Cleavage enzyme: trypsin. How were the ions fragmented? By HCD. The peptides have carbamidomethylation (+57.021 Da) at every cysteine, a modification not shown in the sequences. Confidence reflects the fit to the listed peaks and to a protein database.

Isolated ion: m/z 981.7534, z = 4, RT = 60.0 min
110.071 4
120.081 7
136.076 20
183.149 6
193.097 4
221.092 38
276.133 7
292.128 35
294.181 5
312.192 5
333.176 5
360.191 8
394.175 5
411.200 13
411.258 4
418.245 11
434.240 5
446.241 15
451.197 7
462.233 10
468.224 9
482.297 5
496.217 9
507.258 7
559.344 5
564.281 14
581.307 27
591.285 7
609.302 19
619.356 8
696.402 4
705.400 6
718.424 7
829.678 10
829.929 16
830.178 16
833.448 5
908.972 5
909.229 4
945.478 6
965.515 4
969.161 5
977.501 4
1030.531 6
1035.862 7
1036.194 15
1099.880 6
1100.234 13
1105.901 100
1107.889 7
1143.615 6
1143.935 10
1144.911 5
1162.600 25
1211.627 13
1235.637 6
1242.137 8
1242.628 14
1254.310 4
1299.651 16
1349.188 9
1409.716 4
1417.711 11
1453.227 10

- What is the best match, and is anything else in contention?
  YGAFGLPITVAHVDGQTHMLFGSDRMELLAHLLGEK
How sure: 99%

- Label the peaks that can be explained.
  y30 3+	1105.901
b2	221.092
b3	292.128
a6	581.307
y32 3+	1162.600
immonium Y	136.076
b6	609.302
y23 2+	1299.651
y28 3+ 13C	1036.194
y22 2+ 13C	1242.628
y33 3+	1211.627
y25 2+	1417.711
y26 2+	1453.227
a5	468.224
b5	496.217
y24 2+	1349.188
y22 2+	1242.137
internal-PITVAH	619.356
internal-GAF	276.133
y28 3+	1035.862
immonium F	120.081
b6-H2O	591.285
y18 2+	1030.531
y25 3+	945.478
y12 2+	705.400
y31 3+	1143.615
y26 3+	969.161
y5	559.344
y33 4+	908.972
internal-PITVA	482.297
y8 3+	294.181
y3	333.176
internal-PIT	312.192
y6	696.402
y35 3+	1254.310
a2	193.097
immonium H	110.071
internal-PITV	411.258
y33 4+ 13C	909.229
prec-NH3 4+	977.501